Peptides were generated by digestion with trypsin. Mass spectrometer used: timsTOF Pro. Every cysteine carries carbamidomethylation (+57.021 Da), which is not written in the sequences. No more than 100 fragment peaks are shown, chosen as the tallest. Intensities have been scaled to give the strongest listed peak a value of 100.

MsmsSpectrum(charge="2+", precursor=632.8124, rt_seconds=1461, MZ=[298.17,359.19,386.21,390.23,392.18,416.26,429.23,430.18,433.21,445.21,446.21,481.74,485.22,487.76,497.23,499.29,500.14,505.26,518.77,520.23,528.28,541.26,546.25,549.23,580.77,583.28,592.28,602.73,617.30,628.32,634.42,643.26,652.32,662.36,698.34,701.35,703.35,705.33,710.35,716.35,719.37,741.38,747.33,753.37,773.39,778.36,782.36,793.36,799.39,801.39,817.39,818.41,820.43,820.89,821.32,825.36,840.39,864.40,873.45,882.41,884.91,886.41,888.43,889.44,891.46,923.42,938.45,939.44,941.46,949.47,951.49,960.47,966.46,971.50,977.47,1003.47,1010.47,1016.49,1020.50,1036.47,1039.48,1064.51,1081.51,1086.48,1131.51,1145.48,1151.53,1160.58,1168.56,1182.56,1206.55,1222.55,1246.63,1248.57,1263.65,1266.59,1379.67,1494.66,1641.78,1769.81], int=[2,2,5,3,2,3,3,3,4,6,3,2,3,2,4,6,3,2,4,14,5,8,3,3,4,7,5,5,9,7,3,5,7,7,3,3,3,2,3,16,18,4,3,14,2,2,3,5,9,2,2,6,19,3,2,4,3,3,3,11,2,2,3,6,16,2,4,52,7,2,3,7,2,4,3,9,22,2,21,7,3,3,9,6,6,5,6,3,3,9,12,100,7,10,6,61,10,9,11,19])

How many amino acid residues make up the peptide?
Peptide length = 11 residues.

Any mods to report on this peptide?
Nope.

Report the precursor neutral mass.
1263.610 Da [(m/z − 1.00728) × 2].

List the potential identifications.
LMEATGYLPNR
Posterior probability: 99%

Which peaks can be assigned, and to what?
* 386.21 = y3
* 445.21 = b4
* 499.29 = y4
* 546.25 = b5
* 662.36 = y5
* 719.37 = y6
* 820.43 = y7
* 873.45 = y8-H2O
* 891.46 = y8
* 1003.47 = y9-NH3
* 1020.50 = y9
* 1151.53 = y10
Likely interfering peptide: KEFDPVTAAGETFDKDK (3+), giving y4 505.26, b4 520.23, y5 652.32, b6 716.35, y6 753.37, b8 888.43, y9 1010.47, b10 1016.49, y10 1081.51, y11 1182.56, y16 1769.81